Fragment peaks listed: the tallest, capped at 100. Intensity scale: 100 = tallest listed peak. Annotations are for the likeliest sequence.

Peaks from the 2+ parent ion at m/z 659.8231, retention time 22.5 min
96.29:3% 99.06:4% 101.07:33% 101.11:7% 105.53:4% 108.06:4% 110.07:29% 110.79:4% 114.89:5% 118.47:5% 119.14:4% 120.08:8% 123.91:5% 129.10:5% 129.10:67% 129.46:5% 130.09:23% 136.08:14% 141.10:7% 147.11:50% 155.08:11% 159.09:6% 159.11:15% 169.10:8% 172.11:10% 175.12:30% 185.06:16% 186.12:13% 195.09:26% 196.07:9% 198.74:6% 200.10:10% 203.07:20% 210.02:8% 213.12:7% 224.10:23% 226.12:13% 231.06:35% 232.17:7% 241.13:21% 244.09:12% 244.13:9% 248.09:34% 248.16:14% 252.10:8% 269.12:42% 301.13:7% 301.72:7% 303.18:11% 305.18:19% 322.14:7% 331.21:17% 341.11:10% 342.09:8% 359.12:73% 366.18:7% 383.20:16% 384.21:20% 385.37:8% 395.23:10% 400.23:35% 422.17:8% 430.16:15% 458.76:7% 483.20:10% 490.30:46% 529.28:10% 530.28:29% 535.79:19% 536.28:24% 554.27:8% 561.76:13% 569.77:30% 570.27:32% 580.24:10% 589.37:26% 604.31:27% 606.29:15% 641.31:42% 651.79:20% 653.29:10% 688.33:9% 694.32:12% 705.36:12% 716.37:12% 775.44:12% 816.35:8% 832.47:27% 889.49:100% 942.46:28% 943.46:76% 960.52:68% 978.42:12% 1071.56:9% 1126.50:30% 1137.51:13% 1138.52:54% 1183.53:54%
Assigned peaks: 147.11 [y1], 248.16 [y2], 305.18 [y3], 490.30 [y4], 589.37 [y5], 775.44 [y6], 832.47 [y7], 889.49 [y8], 960.52 [y9], 231.06 [b2], 359.12 [b3], 430.16 [b4], 129.10 [y1-H2O], 130.09 [y1-NH3], 1071.56 [y10-NH3], 535.79 [y10-H2O++], 536.28 [y10-NH3++], 341.11 [b3-H2O], 342.09 [b3-NH3], 203.07 [a2], 301.13 [int. GGW], 101.07 [Imm-Q], 101.11 [Imm-K], 159.09 [Imm-W]
Suggested sequence: DDQAGGWVK[Carbamidomethyl]GTK, high, 90%
Monoisotopic mass: 1317.6313 Da
Precursor mass error: +0.2 ppm
Share of listed intensity explained: 38%
Cleavages seen: 10 of 11
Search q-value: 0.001
Measured neutral mass: 1317.632 Da
Order taken from the database: none

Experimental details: The origin of the sample is Prevotella intermedia ATCC 25611 = DSM 20706. Sample conditions: strain: ATCC 25611. The proteins had been digested by trypsin. Data acquired on Orbitrap Fusion Lumos.